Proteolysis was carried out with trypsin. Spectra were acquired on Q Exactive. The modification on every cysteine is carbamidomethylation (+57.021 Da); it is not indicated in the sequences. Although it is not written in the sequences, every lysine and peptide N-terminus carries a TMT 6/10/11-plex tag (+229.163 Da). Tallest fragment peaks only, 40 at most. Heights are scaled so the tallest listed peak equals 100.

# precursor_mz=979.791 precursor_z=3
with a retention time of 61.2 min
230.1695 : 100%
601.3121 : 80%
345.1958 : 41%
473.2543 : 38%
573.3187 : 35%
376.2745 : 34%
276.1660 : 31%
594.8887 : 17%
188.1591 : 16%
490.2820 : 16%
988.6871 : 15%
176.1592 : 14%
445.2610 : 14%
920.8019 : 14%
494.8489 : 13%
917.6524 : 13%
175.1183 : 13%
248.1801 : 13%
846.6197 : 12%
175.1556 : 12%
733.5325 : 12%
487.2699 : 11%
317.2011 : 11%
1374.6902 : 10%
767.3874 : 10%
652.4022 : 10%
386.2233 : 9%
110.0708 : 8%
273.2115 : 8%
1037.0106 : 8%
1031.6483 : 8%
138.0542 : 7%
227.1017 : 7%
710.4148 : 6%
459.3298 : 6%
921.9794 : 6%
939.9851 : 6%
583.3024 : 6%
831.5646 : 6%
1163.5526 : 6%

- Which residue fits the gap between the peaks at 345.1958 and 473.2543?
  Gap of 128.0585 observed, consistent with residue mass 128.0586 for glutamine (Q).

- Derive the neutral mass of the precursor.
  2936.351 Da, from (m/z − 1.00728) × 3.

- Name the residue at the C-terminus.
  Lysine [K].

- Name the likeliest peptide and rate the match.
  DQQPS[Phospho]GS[Phospho]EGEDDDAEAALKK
Reliability: probable

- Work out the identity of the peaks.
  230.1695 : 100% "cleaved tag"
601.3121 : 80% "b3"
345.1958 : 41% "b1"
473.2543 : 38% "b2"
573.3187 : 35% "a3"
376.2745 : 34% "y1"
276.1660 : 31% "unassigned"
594.8887 : 17% "y7^2+"
188.1591 : 16% "unassigned"
490.2820 : 16% "unassigned"
988.6871 : 15% "y5"
176.1592 : 14% "unassigned"
445.2610 : 14% "a2"
920.8019 : 14% "unassigned"
494.8489 : 13% "y5^2+"
917.6524 : 13% "y4"
175.1183 : 13% "unassigned"
248.1801 : 13% "unassigned"
846.6197 : 12% "y3"
175.1556 : 12% "unassigned"
733.5325 : 12% "y2"
487.2699 : 11% "unassigned"
317.2011 : 11% "a1"
1374.6902 : 10% "unassigned"
767.3874 : 10% "b5-98"
652.4022 : 10% "y8^2+"
386.2233 : 9% "unassigned"
110.0708 : 8% "unassigned"
273.2115 : 8% "unassigned"
1037.0106 : 8% "unassigned"
1031.6483 : 8% "unassigned"
138.0542 : 7% "unassigned"
227.1017 : 7% "unassigned"
710.4148 : 6% "unassigned"
459.3298 : 6% "y4^2+"
921.9794 : 6% "unassigned"
939.9851 : 6% "unassigned"
583.3024 : 6% "b3-18"
831.5646 : 6% "unassigned"
1163.5526 : 6% "unassigned"

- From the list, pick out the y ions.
  y1, y2, y3, y4, y5, y7 and y8.

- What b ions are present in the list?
  b1, b2 and b3.

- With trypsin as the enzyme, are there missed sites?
  The sequence shows 1: after K19.

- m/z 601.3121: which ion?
  The peak at m/z 601.3121 is assigned to b3, which represents the first 3 residues (DQQ), charge 1+.